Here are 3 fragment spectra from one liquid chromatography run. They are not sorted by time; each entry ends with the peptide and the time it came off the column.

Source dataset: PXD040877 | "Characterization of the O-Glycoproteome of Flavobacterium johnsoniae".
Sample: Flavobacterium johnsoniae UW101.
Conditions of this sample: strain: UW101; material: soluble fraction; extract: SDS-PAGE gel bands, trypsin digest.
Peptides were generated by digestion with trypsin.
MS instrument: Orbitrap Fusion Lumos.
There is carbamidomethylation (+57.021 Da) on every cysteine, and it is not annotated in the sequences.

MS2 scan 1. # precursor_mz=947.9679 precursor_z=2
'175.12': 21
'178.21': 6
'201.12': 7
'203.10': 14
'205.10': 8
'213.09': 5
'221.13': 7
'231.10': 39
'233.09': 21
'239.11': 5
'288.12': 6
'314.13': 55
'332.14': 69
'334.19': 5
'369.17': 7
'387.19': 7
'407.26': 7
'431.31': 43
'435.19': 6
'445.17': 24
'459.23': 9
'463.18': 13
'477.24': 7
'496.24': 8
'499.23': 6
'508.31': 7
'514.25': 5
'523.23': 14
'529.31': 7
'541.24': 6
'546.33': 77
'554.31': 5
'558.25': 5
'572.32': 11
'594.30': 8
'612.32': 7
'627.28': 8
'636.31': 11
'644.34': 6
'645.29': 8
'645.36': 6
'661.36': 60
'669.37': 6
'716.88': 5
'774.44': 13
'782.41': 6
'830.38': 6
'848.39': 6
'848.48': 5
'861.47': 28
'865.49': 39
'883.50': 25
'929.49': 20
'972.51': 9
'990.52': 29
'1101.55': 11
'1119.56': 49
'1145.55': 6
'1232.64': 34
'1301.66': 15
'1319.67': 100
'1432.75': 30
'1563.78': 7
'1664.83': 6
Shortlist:
  TETMISLEESIN[+0.9840]DKKR (0.99)
Identified fragments:
y1 175.12
y3 431.31
y4 546.33
y5 661.36
y6 774.44
y7 861.47
y8 990.52
y9 1119.56
y10 1232.64
y11 1319.67
y12 1432.75
y12++ 716.88
y13 1563.78
y13++ 782.41
y14 1664.83
b2 231.10
b3 332.14
b4 463.18
y4-NH3 529.31
y5-NH3 644.34
y8-H2O 972.51
y9-H2O 1101.55
y11-H2O 1301.66
b2-H2O 213.09
b3-H2O 314.13
b4-H2O 445.17
b5-H2O 558.25
b6-H2O 645.29
a2 203.10
a4 435.19
int IS 201.12
int TM-CO 205.10
int TM 233.09
RT: 29.3 min

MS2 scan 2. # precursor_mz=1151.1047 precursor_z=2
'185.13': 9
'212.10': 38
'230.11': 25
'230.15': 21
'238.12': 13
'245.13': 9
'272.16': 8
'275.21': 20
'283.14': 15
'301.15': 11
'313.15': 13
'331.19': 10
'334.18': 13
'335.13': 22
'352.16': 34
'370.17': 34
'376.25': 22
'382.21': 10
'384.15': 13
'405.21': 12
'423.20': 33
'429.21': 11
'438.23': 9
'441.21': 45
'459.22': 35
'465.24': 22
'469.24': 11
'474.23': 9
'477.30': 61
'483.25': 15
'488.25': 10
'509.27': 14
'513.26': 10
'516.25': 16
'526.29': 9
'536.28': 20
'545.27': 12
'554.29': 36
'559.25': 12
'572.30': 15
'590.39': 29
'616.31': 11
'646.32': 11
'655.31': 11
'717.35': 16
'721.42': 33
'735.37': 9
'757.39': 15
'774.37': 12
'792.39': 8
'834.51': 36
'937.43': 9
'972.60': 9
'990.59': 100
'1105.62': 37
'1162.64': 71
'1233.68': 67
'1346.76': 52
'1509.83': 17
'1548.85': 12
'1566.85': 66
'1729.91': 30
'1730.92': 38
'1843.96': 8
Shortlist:
  GATASALYGYLAGN[+0.9840]GVLMITTKK (0.99)
Identified fragments:
y2 275.21
y3 376.25
y4 477.30
y5 590.39
y6 721.42
y7 834.51
y9 990.59
y10 1105.62
y11 1162.64
y12 1233.68
y13 1346.76
y14 1509.83
y15 1566.85
y16 1729.91
b3 230.11
b4 301.15
b6 459.22
b7 572.30
b8 735.37
b9 792.39
y15-H2O 1548.85
b3-H2O 212.10
b4-H2O 283.14
b5-H2O 370.17
b6-H2O 441.21
b7-H2O 554.29
b8-H2O 717.35
b9-H2O 774.37
b10-H2O 937.43
int AL 185.13
int TK 230.15
int LM 245.13
int SAL 272.16
int TTK 331.19
int LYG 334.18
int YGY 384.15
int ALYG 405.21
y16 M+1 1730.92
RT: 40.6 min

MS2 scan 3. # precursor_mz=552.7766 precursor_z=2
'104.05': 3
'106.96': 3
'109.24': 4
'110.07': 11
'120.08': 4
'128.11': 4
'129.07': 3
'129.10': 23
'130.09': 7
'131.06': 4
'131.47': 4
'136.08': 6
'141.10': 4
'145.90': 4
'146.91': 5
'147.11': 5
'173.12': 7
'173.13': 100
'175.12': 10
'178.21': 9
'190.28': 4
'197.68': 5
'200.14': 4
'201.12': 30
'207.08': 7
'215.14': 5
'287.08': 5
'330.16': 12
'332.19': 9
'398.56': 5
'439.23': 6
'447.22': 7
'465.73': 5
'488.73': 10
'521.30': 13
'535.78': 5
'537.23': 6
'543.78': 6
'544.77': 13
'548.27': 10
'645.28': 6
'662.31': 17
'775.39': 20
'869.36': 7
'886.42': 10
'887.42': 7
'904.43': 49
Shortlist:
  TVELNTDNAK (0.99)
Identified fragments:
y1 147.11
y3 332.19
y4 447.22
y5 548.27
y6 662.31
y7 775.39
y8 904.43
b2 201.12
b3 330.16
y1-H2O 129.10
y1-NH3 130.09
y2-H2O 200.14
y6-NH3 645.28
y8-H2O 886.42
a2 173.13
precursor-H2O++ 543.78
RT: 22.2 min